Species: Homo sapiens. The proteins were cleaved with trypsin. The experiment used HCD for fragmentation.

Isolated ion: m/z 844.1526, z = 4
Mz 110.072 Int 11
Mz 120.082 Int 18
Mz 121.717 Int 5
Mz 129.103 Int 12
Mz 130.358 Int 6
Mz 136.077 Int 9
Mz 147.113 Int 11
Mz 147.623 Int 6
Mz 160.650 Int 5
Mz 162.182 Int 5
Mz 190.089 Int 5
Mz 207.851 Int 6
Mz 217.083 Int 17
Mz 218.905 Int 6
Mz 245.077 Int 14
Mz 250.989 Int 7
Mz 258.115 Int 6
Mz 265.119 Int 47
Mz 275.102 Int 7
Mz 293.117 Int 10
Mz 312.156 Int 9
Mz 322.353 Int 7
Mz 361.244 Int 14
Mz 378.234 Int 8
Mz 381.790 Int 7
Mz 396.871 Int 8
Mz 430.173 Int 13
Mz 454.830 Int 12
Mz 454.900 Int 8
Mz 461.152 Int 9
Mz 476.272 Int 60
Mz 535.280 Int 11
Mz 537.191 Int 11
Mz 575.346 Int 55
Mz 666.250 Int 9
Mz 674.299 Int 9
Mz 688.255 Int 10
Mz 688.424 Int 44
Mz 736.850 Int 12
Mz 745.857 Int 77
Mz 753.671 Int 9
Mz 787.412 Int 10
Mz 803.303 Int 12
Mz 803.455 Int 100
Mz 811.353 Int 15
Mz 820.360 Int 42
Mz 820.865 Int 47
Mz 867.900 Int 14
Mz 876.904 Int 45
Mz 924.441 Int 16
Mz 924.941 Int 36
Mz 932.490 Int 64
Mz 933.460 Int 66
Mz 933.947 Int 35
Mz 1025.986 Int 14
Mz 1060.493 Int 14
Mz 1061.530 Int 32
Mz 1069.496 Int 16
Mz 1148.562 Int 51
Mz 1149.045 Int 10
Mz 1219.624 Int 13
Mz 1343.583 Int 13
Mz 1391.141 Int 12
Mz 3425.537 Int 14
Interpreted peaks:
immonium H: 110.072
immonium F: 120.082
y1-H2O: 129.103
immonium Y: 136.077
y1: 147.113
SE internal: 217.083
DE internal: 245.077
a2: 265.119
b2-H2O: 275.102
b2: 293.117
y3: 361.244
SEED internal: 461.152
y4: 476.272
b4-H2O: 537.191
y5: 575.346
b5-H2O: 666.250
y6: 688.424
y13-H2O++: 745.857
y7: 803.455
b13-H2O++: 811.353
b13++: 820.360
b13++ isotope: 820.865
b14-H2O++: 867.900
b14++: 876.904
b15-H2O++: 924.441
b15-NH3++: 924.941
y8: 932.490
b15++: 933.460
b16-NH3++: 1025.986
y9: 1061.530
b17-NH3++: 1069.496
y10: 1148.562
y11: 1219.624
b22++: 1343.583
b23-H2O++: 1391.141
Sequence: EYFDEMKEYGPIHILW[Oxidation]SASEEDLVDTLK (prob. 0.55); EYFDEM[Oxidation]KEYGPIHILWSASEEDLVDTLK (prob. 0.40)
From protein: Sorting nexin-7 (SNX7, Q9UNH6)
Species: Homo sapiens